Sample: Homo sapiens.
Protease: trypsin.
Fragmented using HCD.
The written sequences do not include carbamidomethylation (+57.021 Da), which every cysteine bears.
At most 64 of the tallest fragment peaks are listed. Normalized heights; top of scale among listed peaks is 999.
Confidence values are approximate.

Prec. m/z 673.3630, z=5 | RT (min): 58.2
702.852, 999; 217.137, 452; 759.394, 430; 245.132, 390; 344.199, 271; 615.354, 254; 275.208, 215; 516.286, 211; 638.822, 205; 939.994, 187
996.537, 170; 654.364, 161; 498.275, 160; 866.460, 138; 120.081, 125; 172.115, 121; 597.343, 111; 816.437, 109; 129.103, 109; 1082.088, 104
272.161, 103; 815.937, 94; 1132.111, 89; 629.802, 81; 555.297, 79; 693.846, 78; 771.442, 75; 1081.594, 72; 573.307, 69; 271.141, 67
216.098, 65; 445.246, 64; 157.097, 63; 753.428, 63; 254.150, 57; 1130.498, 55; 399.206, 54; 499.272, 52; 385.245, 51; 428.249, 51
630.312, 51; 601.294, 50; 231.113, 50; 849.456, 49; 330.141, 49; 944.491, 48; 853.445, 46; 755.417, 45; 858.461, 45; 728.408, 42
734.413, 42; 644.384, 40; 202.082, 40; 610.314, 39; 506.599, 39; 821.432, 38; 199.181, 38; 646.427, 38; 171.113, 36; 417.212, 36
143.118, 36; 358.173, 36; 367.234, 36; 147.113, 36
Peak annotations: 147.113 -> y(1) +K | 275.208 -> y(2) +K | 646.427 -> y(5) +KKD | 610.314 -> y(10)^2 | 638.822 -> y(11)^2 +G | 702.852 -> y(13)^2 +GA | 759.394 -> y(14)^2 +L | 506.599 -> y(14)^3 | 815.937 -> y(15)^2 +L | 866.460 -> y(16)^2 +T | 939.994 -> y(17)^2 +F | 996.537 -> y(18)^2 +I | 1081.594 -> y(20)^2 +GI | 1132.111 -> y(21)^2 +T | 245.132 -> b(2) +ML | 344.199 -> b(3) +V | 445.246 -> b(4) +T | 516.286 -> b(5) +A | 615.354 -> b(6) +V | 771.442 -> b(8) +GV | 129.103 -> y(1)-H2O | 630.312 -> y(11)-NH3^2 | 693.846 -> y(13)-H2O^2 | 498.275 -> b(5)-H2O | 597.343 -> b(6)-H2O | 654.364 -> b(7)-H2O | 753.428 -> b(8)-H2O | 217.137 -> a(2) | 143.118 -> internal AV-CO | 157.097 -> internal VG | 171.113 -> internal AV | 202.082 -> internal NS | 216.098 -> internal SQ | 254.150 -> internal VTA-H2O | 271.141 -> internal GVN | 272.161 -> internal VTA | 330.141 -> internal NSQ | 358.173 -> internal GVNS | 385.245 -> internal LVTA | 120.081 -> imm(F) | 816.437 -> y(15)^2 iso1 | 1082.088 -> y(20)^2 iso1
Possible sequences:
1. MLVTAVGVNSQTGIIFTLLGAGGEEEEKKDKK (high)
PTMs: none
Mass error: -0.5 ppm
Explained intensity: 84%
Bonds covered: 19 of 31
Protein: Plasma membrane calcium-transporting ATPase 2 (ATP2B2, Q01814)
Protein positions: 271-302
Taxon: Homo sapiens
Observed mass: 3361.779 Da